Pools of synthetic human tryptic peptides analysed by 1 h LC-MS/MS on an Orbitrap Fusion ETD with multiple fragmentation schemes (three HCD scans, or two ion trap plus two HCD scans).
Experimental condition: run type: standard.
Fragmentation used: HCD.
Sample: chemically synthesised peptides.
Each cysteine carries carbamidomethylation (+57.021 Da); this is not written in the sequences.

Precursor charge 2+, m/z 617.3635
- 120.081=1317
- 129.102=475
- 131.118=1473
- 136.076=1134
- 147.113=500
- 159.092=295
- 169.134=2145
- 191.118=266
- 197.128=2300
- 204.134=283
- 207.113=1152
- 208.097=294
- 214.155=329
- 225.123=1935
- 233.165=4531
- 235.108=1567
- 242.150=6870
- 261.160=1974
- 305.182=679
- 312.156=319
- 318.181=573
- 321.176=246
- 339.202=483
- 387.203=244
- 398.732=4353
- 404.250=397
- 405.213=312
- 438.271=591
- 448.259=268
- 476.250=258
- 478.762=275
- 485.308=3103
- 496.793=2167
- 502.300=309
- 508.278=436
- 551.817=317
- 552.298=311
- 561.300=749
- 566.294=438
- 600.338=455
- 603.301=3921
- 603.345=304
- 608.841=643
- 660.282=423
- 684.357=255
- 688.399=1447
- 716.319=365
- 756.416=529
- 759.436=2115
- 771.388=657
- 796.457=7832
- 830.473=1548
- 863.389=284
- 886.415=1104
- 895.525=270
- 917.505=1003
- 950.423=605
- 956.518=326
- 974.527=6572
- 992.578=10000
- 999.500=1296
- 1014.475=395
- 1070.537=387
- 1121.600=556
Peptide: IQPVPVDPQIK
Confidence in the match: 99%
Explained intensity: 58%; Precursor neutral mass: 1232.712 Da
Peak identities:
ion	m/z
y1-H2O	129.102
y1	147.113
int(PV-CO)	169.134
int(PV)	197.128
a2	214.155
b2-NH3	225.123
b2	242.150
int(PVD)	312.156
b3	339.202
y7++	398.732
b4	438.271
y4	485.308
y9++	496.793
int(PVPVD)	508.278
y10-H2O++	551.817
y5	600.338
y7	796.457
y8	895.525
b9-H2O	956.518
b9	974.527
y9	992.578